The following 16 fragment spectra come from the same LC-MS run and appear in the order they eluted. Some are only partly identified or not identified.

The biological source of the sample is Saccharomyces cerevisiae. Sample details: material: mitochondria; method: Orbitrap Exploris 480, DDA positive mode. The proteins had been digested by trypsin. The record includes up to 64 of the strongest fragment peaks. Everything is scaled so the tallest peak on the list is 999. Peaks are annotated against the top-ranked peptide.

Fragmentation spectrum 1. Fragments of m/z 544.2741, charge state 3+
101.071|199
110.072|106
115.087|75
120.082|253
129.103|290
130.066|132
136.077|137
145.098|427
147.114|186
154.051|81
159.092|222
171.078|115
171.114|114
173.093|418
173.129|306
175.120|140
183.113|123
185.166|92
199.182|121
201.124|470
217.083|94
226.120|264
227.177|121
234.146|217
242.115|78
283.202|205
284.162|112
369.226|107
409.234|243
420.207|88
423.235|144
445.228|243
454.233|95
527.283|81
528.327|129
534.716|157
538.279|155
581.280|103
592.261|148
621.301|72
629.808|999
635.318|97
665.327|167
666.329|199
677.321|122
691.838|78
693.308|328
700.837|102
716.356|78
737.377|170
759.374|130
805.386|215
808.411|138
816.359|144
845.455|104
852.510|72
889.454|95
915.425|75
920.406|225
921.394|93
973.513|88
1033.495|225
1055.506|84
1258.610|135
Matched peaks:
ion	m/z
y1	147.11
y4	528.33
y5	677.32
y6	805.39
y7	920.41
y8	1033.50
y9++	581.28
y10	1258.61
y10++	629.81
y11++	665.33
y13++	759.37
b2	201.12
y1-H2O	129.10
y10-NH3++	621.30
b2-H2O	183.11
b3-H2O	284.16
a2	173.13
internal PQLD	454.23
imm Q	101.07
Best match: ISTAPQLDQC[Methylthio]PQRK
P(correct): 0.99
Other possibilities: none in contention
Modifications: methylthio (MMTS) blocking on C10; Chemical formula: C67H115N21O22S2; Theoretical neutral mass: 1629.7967 Da; Bond coverage: 11 of 13; Protein's organism: Saccharomyces cerevisiae; Order taken from the database: P11-R13

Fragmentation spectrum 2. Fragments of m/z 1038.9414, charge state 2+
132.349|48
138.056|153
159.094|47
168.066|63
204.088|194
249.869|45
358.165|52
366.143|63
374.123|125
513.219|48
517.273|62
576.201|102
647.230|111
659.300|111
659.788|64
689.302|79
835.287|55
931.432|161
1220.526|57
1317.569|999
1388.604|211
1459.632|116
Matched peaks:
ion	m/z
y4	517.27
y9	931.43
y12	1220.53
y13	1317.57
y13++	659.30
y14	1388.60
y15	1459.63
b3	358.17
internal DEE	374.12
Best match: IDEEMAAPSSDGNAGDDNLR
P(correct): 0.90
Other possibilities: none in contention
Modifications: none; Chemical formula: C81H129N25O37S; Theoretical neutral mass: 2075.8702 Da; Bond coverage: 7 of 19; Protein's organism: Saccharomyces cerevisiae; Order taken from the database: I1-E3, E4-M5, S9-D11, G12-D16, D17-R20

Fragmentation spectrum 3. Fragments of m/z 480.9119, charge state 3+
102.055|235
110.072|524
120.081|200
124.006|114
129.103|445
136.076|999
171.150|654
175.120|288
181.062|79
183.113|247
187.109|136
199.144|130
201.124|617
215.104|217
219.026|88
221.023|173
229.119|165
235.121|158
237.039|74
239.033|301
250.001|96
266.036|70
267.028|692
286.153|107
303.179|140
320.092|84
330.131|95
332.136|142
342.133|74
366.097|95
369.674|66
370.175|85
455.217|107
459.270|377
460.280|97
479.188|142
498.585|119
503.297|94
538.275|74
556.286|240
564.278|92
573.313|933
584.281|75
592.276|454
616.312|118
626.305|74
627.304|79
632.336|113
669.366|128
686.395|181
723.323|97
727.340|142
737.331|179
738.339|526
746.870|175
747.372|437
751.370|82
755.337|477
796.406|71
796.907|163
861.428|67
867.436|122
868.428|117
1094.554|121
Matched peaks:
ion	m/z
y1	175.12
y2	303.18
y4	459.27
y5	573.31
y6	686.40
b2	235.12
b4	479.19
b5	592.28
b6	755.34
b7	868.43
y2-NH3	286.15
y5-NH3	556.29
y6-NH3	669.37
b3-H2O	332.14
b6-H2O	737.33
a5	564.28
a6	727.34
internal PDE	342.13
internal PDEL	455.22
imm E	102.06
imm H	110.07
imm Y	136.08
Best match: HPDELYINGVQR
P(correct): 0.99
Other possibilities: none in contention
Modifications: none; Chemical formula: C63H97N19O20; Theoretical neutral mass: 1439.7157 Da; Bond coverage: 8 of 11; Protein's organism: Saccharomyces cerevisiae; Order taken from the database: H1-P2, D3-E4, G9-V10

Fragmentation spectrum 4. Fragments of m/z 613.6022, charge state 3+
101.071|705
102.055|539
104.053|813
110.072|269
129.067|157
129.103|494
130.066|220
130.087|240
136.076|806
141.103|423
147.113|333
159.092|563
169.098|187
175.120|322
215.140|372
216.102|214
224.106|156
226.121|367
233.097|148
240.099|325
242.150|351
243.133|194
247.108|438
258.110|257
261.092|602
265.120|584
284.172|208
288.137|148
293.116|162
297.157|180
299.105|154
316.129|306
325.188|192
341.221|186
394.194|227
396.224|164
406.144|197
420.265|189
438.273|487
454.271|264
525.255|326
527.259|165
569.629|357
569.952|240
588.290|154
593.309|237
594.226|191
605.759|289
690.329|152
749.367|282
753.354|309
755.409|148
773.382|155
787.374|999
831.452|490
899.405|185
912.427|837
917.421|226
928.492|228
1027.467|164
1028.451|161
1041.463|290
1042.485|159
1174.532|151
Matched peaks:
ion	m/z
y1	147.11
y2	284.17
y4	527.26
y5	690.33
y6	787.37
y6++	394.19
b2	293.12
y1-H2O	129.10
y1-NH3	130.09
y7-NH3	899.41
y8-NH3	1027.47
b3-H2O	406.14
a1	102.06
a2	265.12
imm Q	101.07
imm M	104.05
imm H	110.07
imm Y	136.08
Best match: EYMEIEQEPYNEHK
P(correct): 0.90
Other possibilities: none in contention
Modifications: none; Chemical formula: C80H115N19O29S; Theoretical neutral mass: 1837.7829 Da; Bond coverage: 6 of 13; Protein's organism: Saccharomyces cerevisiae; Order taken from the database: E1-Y2, M3-E8, N11-E12

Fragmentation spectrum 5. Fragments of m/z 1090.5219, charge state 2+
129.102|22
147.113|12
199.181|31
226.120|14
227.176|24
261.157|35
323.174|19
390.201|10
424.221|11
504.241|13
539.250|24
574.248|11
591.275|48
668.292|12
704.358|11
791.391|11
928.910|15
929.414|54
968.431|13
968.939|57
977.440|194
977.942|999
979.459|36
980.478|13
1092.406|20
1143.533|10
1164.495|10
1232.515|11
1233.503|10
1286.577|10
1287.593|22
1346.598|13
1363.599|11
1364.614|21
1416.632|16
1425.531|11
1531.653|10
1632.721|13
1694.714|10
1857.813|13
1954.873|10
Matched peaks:
ion	m/z
y1	147.11
y2	261.16
y3	390.20
y4	504.24
y5	591.28
y6	704.36
y7	791.39
y9	979.46
y12	1286.58
y17++	928.91
y18++	977.44
b2	227.18
y1-H2O	129.10
y5-NH3	574.25
y18-H2O++	968.43
y18-NH3++	968.94
a2	199.18
internal PPQ	323.17
internal PPQT	424.22
internal PPQTD	539.25
internal PPQTDE	668.29
Best match: IIPPQTDEGSYSTSISNENK
P(correct): 0.99
Other possibilities: none in contention
Modifications: none; Chemical formula: C92H146N24O37; Theoretical neutral mass: 2179.0281 Da; Bond coverage: 11 of 19; Protein's organism: Saccharomyces cerevisiae; Order taken from the database: P4-E8, G9-Y11, S12-T13

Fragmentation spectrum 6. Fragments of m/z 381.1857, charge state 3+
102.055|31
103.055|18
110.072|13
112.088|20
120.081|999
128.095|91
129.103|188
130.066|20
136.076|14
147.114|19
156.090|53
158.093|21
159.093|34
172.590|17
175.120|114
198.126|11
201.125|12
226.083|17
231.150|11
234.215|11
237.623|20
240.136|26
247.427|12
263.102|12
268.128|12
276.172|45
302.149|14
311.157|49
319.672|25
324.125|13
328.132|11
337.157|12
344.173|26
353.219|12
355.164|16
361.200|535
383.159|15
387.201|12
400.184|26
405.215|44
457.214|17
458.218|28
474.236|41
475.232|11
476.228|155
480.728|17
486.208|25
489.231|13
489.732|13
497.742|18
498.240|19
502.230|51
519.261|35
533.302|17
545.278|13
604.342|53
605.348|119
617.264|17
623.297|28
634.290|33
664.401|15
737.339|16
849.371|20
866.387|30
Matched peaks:
ion	m/z
y1	175.12
y2	361.20
y3	476.23
y4	623.30
y5	737.34
y6	866.39
y7++	497.74
b2	276.17
b3	405.22
b4	519.26
y1-NH3	158.09
y2-NH3	344.17
y2-NH3++	172.59
y3-H2O	458.22
y7-NH3++	489.23
b3-H2O	387.20
b4-NH3	502.23
internal FD	263.10
imm E	102.06
imm R-NH3	112.09
imm F	120.08
imm W	159.09
y7-NH3++ isotope	489.73
y7++ isotope	498.24
Best match: FKENFDWR
P(correct): 0.99
Other possibilities: none in contention
Modifications: none; Chemical formula: C54H72N14O14; Theoretical neutral mass: 1140.5352 Da; Bond coverage: 7 of 7; Protein's organism: Saccharomyces cerevisiae; Order taken from the database: none

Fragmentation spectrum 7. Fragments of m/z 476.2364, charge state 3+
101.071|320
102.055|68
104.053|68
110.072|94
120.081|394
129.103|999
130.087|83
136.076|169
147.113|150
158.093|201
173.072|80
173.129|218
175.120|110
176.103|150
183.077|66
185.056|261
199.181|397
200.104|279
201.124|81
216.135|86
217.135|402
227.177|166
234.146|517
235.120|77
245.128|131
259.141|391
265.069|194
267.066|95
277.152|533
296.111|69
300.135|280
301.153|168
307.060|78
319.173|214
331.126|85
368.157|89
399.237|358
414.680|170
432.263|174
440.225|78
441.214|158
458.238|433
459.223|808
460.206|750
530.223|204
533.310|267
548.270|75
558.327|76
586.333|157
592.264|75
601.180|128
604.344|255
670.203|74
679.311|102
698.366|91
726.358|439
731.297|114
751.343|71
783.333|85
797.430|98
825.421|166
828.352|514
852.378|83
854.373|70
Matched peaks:
ion	m/z
y1	147.11
y2	296.11
y4	530.22
y6	731.30
y7	828.35
y7++	414.68
b2	227.18
y1-H2O	129.10
y1-NH3	130.09
a2	199.18
imm Q	101.07
imm H	110.07
imm F	120.08
Best match: LLQPFPSNPHC[Methylthio]K
P(correct): 0.99
Other possibilities: none in contention
Modifications: methylthio (MMTS) blocking on C11; Chemical formula: C64H99N17O16S2; Theoretical neutral mass: 1425.6897 Da; Bond coverage: 6 of 11; Protein's organism: Saccharomyces cerevisiae; Order taken from the database: Q3-F5, S7-N8, P9-H10

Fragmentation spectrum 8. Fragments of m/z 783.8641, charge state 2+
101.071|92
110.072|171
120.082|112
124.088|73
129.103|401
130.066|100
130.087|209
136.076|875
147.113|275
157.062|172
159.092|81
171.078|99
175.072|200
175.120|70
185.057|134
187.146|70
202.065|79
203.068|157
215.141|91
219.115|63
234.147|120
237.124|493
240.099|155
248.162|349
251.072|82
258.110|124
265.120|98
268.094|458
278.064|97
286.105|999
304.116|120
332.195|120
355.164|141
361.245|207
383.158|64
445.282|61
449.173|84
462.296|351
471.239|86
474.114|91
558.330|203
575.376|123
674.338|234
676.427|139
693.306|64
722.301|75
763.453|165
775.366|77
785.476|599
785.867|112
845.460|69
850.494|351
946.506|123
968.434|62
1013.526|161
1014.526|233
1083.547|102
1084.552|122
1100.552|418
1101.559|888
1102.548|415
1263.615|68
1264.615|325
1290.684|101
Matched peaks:
ion	m/z
y1	147.11
y3	332.20
y4	445.28
b2	278.06
y1-H2O	129.10
y1-NH3	130.09
a1	101.07
precursor-NH3++	775.37
Best match: QC[Methylthio]SSGLTAVNDIANK
P(correct): 0.90
Other possibilities: none in contention
Modifications: methylthio (MMTS) blocking on C2; Chemical formula: C62H107N19O24S2; Theoretical neutral mass: 1565.7178 Da; Bond coverage: 4 of 14; Protein's organism: Saccharomyces cerevisiae; Order taken from the database: Q1-C2, S3-D11, A13-N14

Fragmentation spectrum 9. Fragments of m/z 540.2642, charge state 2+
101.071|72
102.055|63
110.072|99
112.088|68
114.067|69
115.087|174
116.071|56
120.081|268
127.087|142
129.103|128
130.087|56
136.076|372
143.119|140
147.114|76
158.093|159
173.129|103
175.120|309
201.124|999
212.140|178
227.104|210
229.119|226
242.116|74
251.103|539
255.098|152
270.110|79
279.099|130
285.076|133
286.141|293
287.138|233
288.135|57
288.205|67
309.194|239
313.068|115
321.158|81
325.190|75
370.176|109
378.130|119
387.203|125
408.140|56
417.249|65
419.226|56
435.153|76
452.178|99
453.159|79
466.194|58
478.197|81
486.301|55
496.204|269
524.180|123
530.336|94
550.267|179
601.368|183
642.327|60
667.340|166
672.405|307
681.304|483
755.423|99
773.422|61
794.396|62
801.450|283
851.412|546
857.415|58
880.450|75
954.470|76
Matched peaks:
ion	m/z
y1	175.12
y3	387.20
y4	550.27
y5	681.30
y6	794.40
y7	851.41
b2	229.12
b3	286.14
y1-NH3	158.09
y3-NH3	370.18
a2	201.12
imm R-NH3	112.09
imm Y	136.08
Best match: DIGIMYPDR
P(correct): 0.99
Other possibilities: none in contention
Modifications: none; Chemical formula: C47H74N12O15S; Theoretical neutral mass: 1078.5117 Da; Bond coverage: 6 of 8; Protein's organism: Saccharomyces cerevisiae; Order taken from the database: D1-I2, P7-D8

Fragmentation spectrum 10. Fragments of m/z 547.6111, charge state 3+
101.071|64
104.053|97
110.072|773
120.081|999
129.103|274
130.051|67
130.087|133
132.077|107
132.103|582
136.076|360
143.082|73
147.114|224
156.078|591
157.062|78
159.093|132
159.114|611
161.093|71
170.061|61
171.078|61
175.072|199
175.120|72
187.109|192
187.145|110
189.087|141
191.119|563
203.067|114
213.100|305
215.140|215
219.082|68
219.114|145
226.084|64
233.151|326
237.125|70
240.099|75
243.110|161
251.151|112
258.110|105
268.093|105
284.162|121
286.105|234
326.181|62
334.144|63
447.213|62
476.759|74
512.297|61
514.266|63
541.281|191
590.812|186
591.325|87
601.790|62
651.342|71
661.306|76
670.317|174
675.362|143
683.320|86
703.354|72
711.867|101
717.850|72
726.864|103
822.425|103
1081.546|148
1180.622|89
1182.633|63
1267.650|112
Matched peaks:
ion	m/z
y1	175.12
y8++	476.76
y9	1081.55
y9++	541.28
b2	175.07
b2-H2O	157.06
imm H	110.07
imm F	120.08
Best match: SSSNAIEFVLHGHSR
P(correct): 0.85
Other possibilities: none in contention
Modifications: none; Chemical formula: C70H109N23O23; Theoretical neutral mass: 1639.8067 Da; Bond coverage: 4 of 14; Protein's organism: Saccharomyces cerevisiae; Order taken from the database: S3-I6, F8-S14

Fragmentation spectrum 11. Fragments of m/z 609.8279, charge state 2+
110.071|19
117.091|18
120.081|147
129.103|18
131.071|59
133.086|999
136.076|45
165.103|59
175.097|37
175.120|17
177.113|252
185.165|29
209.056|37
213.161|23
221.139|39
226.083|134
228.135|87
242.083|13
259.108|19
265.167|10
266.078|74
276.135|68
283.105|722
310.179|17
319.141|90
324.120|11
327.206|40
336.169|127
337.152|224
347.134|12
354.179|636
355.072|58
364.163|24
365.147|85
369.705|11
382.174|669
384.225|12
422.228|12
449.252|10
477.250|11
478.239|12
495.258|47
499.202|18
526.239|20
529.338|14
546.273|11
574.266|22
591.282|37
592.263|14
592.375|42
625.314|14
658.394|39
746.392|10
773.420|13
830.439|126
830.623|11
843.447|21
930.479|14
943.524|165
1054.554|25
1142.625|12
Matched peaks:
ion	m/z
y1	175.12
y5	658.39
y6	773.42
y7	830.44
y8	943.52
b2	276.14
y9-NH3	1054.55
b2-NH3	259.11
imm F	120.08
Best match: FQIGDEQLLR
P(correct): 0.90
Other possibilities: none in contention
Modifications: none; Chemical formula: C54H87N15O17; Theoretical neutral mass: 1217.6404 Da; Bond coverage: 5 of 9; Protein's organism: Saccharomyces cerevisiae; Order taken from the database: F1-Q2, E6-L9
Another precursor seems to contribute: DM[Oxidation]HVPNTSYVIPAGYHVLVSPGYTHLR, 5+, precursor 608.71. Ions: b4 499.20, y6 746.39, y7 843.45, y8 930.48

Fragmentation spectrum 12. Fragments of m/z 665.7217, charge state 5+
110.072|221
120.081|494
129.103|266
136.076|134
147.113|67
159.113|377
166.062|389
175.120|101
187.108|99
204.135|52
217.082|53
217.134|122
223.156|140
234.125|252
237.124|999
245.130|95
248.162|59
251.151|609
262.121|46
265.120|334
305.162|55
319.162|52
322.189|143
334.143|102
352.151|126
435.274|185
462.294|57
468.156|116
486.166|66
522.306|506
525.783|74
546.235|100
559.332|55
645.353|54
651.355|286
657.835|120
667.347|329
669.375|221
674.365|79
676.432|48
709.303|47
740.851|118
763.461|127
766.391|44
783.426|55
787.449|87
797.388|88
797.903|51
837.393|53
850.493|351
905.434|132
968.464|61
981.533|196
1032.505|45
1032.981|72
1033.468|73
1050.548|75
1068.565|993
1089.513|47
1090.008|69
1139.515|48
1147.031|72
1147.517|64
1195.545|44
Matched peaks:
ion	m/z
y1	175.12
y2	322.19
y3	435.27
y4	522.31
y5	669.38
y6	783.43
b2	251.15
y2-NH3	305.16
y6-NH3	766.39
y16-NH3++	968.46
a2	223.16
internal PFWD	546.24
internal PFWDY	709.30
internal PFWDYK	837.39
imm H	110.07
imm F	120.08
imm Y	136.08
Best match: IHPFWDYKPGMPHLHAQEENNNFSIFR
P(correct): 0.90
Other possibilities: none in contention
Modifications: none; Chemical formula: C154H214N42O40S; Theoretical neutral mass: 3323.5723 Da; Bond coverage: 7 of 26; Protein's organism: Saccharomyces cerevisiae; Order taken from the database: I1-H2, P3-N21

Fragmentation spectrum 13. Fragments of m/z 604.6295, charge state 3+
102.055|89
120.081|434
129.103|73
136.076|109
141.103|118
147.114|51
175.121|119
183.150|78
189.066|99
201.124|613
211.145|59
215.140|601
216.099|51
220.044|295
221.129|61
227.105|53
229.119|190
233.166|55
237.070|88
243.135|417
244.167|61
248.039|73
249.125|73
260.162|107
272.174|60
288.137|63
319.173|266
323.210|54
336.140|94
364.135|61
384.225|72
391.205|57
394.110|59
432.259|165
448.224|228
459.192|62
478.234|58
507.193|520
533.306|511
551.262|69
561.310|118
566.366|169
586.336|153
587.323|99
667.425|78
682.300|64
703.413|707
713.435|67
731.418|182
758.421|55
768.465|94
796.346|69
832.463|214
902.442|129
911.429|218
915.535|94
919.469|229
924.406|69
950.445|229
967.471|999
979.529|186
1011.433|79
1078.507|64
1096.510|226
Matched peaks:
ion	m/z
y1	175.12
y4	551.26
y5	682.30
y6	796.35
y8	924.41
y9	1011.43
b2	216.10
b4	478.23
imm F	120.08
imm Y	136.08
Best match: NTYVPILSGANMNFDR
P(correct): 0.90
Other possibilities: none in contention
Modifications: none; Chemical formula: C79H122N22O25S; Theoretical neutral mass: 1810.8672 Da; Bond coverage: 8 of 15; Protein's organism: Saccharomyces cerevisiae; Order taken from the database: N1-T2, Y3-V4, P5-L7, G9-A10, N13-D15

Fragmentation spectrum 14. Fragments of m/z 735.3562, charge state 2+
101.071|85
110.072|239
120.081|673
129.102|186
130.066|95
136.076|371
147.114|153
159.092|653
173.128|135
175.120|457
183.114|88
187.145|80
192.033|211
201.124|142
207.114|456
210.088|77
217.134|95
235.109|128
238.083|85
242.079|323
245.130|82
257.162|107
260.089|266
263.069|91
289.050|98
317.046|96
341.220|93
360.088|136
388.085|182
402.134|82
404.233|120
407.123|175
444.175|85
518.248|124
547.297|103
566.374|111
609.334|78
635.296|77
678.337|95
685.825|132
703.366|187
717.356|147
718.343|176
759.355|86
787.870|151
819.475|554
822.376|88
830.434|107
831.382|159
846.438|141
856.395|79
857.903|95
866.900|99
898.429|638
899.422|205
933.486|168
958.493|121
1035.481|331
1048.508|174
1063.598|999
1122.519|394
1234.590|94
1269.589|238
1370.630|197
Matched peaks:
ion	m/z
y1	175.12
y5	609.33
y7	819.48
y9	1063.60
b3	260.09
b4	407.12
b3-H2O	242.08
precursor-CH4SO++	703.37
imm F	120.08
imm Y	136.08
Best match: DSGM[Oxidation]PFPISYLAR
P(correct): 0.90
Other possibilities: none in contention
Modifications: oxidation on M4; Chemical formula: C66H100N16O20S; Theoretical neutral mass: 1468.7021 Da; Bond coverage: 5 of 12; Protein's organism: Saccharomyces cerevisiae; Order taken from the database: D1-G3, P5-F6, P7-I8, S9-A12

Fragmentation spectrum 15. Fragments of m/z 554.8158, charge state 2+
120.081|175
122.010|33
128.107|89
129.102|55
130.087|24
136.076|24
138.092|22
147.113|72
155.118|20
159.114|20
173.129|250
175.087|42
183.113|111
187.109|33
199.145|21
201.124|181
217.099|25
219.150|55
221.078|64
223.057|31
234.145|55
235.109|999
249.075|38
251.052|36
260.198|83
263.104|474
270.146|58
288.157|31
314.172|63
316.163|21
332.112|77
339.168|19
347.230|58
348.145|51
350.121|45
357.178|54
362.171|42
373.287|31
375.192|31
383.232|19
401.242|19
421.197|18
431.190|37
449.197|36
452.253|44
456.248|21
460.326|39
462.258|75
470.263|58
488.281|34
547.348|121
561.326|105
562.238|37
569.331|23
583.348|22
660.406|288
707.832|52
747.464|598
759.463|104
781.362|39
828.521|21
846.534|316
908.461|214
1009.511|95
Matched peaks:
ion	m/z
y1	147.11
y2	260.20
y5	547.35
y7	747.46
y8	846.53
b2	263.10
b3	362.17
y1-H2O	129.10
y1-NH3	130.09
y8-H2O	828.52
b4-H2O	431.19
a2	235.11
internal VS-CO	159.11
internal SL-CO	173.13
internal SL-H2O	183.11
internal VS	187.11
internal SL	201.12
internal SLS-H2O	270.15
internal SLS	288.16
internal SLSS	375.19
internal LSSI	401.24
imm F	120.08
Best match: DFVSLSSILK
P(correct): 0.99
Other possibilities: none in contention
Modifications: none; Chemical formula: C51H85N11O16; Theoretical neutral mass: 1107.6176 Da; Bond coverage: 5 of 9; Protein's organism: Saccharomyces cerevisiae; Order taken from the database: D1-F2, S4-L5, S6-I8

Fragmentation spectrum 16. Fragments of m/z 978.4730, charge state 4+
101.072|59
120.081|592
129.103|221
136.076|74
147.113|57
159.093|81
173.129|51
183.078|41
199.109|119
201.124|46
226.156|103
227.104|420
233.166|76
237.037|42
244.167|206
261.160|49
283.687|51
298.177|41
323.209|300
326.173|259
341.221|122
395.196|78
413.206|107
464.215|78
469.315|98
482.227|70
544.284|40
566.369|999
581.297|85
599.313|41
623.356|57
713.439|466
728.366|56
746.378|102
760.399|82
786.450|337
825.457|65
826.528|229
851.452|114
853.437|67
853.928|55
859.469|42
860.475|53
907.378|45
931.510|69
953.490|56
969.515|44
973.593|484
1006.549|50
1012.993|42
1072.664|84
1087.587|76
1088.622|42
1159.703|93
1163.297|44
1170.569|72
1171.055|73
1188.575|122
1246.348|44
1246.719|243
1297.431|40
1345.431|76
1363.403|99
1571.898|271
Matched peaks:
ion	m/z
y7	851.45
y13++	760.40
y15++	853.44
y17++	953.49
y21++	1170.57
b4	464.22
imm Q	101.07
imm F	120.08
imm Y	136.08
Best match: FTSQFQYTVLNEITDSMSLGEPSAHYLPSHQLNR
P(correct): 0.60
Other possibilities: none in contention